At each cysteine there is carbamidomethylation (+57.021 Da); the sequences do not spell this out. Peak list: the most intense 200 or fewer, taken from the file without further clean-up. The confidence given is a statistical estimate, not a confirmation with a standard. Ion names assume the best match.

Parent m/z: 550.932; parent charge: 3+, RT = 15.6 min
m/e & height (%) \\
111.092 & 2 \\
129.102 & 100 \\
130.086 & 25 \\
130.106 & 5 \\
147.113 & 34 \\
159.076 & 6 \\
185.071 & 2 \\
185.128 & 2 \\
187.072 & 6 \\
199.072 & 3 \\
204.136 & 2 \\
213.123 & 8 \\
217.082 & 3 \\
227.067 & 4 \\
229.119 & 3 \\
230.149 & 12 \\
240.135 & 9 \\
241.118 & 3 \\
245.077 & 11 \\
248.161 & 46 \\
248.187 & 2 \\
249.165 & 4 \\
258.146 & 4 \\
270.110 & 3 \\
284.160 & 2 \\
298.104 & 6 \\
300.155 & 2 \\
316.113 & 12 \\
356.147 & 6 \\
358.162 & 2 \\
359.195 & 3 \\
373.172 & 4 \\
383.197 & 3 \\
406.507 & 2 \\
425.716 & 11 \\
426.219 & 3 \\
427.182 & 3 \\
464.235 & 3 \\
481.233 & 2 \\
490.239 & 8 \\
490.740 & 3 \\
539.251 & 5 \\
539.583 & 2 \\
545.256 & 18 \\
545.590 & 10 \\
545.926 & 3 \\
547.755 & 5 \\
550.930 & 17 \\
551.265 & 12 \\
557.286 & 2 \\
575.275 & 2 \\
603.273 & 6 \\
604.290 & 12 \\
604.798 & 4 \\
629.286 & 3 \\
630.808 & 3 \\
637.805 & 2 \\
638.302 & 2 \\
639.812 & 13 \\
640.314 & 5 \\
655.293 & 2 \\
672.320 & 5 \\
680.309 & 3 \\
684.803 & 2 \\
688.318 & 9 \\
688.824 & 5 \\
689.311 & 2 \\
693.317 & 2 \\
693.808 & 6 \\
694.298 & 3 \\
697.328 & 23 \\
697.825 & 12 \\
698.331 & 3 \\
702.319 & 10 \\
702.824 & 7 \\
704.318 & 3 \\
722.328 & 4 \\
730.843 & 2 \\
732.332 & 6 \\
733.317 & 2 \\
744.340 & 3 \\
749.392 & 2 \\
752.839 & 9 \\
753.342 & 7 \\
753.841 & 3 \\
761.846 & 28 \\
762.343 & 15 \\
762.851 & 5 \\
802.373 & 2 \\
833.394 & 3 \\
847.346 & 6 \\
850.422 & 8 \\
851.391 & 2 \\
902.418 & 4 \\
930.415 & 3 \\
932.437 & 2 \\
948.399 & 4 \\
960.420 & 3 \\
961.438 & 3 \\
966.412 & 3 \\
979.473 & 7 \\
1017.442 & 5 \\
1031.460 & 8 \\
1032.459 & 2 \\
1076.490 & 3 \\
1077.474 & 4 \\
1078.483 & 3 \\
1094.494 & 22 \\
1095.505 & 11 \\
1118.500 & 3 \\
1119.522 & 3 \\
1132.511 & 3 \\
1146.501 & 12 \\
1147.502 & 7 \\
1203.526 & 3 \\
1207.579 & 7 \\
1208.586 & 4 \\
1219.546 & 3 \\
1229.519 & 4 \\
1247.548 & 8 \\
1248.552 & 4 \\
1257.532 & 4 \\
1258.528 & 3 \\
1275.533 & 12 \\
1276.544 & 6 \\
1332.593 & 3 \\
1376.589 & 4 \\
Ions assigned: y1 147.113, y2 248.161, y4 464.235, y7 850.422, y7²⁺ 425.716, y8 979.473, y8²⁺ 490.239, y9 1094.494, y9²⁺ 547.755, y10 1207.579, y10²⁺ 604.290, y11²⁺ 639.812, y12²⁺ 697.328, y13²⁺ 761.846, b2 258.146, b3 373.172, b5 557.286, b6 672.320, b8 902.418, b11²⁺ 637.805, b12²⁺ 702.319, b13²⁺ 752.839, y1-H2O 129.102, y1-NH3 130.086, y3-H2O 359.195, y5-H2O 575.275, y7-NH3 833.394, y8-H2O²⁺ 481.233, y9-H2O 1076.490, y9-NH3 1077.474, y11-H2O²⁺ 630.808, y12-H2O²⁺ 688.318, b2-H2O 240.135, b2-NH3 241.118, b3-NH3 356.147, b4-NH3 427.182, b6-NH3 655.293, b11-NH3²⁺ 629.286, b12-H2O²⁺ 693.317, b12-NH3²⁺ 693.808, a2 230.149, p-NH3³⁺ 545.256, p³⁺ 550.930, DA-CO internal 159.076, AL internal 185.128, DA internal 187.072, ES-H2O internal 199.072, ES internal 217.082, ED-H2O internal 227.067, LN[Deamidated] internal 229.119, ED internal 245.077, EDA-H2O internal 298.104, DAL internal 300.155, EDA internal 316.113, LN[Deamidated]E internal 358.162, y1-H2O+i 130.106, y2+i 249.165, y7²⁺+i 426.219, y8²⁺+i 490.740, p-NH3³⁺+i 545.590, p-NH3³⁺+2i 545.926, p³⁺+i 551.265, b11²⁺+i 638.302, y11²⁺+i 640.314, y12-H2O²⁺+i 688.824, y12²⁺+i 697.825, y12²⁺+2i 698.331, b12²⁺+i 702.824, b13²⁺+i 753.342, b13²⁺+2i 753.841, y13²⁺+i 762.343, y13²⁺+2i 762.851, y9-NH3+i 1078.483, y9+i 1095.505, y10+i 1208.586
Top hit: KEDALN[Deamidated]ETRESETK (prob. 0.99)
Molecular formula: C66H111N19O30; Calculated monoisotopic mass: 1649.7744 Da; Protein: Clusterin (CLU, P10909); Protein's organism: Homo sapiens; Order not fixed by the main ion series: R9-E10

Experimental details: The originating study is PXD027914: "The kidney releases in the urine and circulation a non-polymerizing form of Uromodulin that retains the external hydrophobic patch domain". The specimen is from Homo sapiens. Conditions of this sample: material: urine; method: Orbitrap Exploris 480, FAIMS 3 compensation voltages, 180 min gradient. The proteins had been digested by trypsin. Tandem mass spectra were obtained by HCD.